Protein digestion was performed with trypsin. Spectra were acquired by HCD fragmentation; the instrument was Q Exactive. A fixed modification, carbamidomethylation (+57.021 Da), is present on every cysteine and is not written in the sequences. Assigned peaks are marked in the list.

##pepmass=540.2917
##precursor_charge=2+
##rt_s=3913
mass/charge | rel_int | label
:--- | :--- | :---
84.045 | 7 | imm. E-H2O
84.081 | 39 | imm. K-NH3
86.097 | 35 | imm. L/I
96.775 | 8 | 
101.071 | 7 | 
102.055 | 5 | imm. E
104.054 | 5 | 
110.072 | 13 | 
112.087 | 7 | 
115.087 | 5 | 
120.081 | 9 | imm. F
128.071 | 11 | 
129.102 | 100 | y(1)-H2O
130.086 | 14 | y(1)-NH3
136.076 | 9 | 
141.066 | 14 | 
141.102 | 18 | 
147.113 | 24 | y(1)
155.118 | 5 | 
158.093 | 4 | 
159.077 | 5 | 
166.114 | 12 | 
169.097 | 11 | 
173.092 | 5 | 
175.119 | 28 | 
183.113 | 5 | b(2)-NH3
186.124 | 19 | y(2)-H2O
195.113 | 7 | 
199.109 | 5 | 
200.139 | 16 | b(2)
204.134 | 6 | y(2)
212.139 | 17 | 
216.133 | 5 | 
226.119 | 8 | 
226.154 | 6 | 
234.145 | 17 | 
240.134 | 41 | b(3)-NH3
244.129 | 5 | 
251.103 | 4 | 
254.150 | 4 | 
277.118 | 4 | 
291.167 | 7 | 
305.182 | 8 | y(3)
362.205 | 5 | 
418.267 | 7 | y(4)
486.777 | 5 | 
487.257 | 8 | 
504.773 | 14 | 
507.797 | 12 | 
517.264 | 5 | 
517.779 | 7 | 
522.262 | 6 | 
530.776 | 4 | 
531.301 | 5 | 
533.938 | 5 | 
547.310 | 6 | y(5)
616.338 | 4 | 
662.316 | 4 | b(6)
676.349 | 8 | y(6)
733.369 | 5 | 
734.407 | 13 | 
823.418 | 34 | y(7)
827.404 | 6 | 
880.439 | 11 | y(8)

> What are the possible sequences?
KAGFEELTGK (0.98)

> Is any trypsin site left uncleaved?
The peptide has 1, after K1.

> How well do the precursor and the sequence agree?
The calculated m/z equals 540.2902; accordingly, the error equals +2.8 ppm.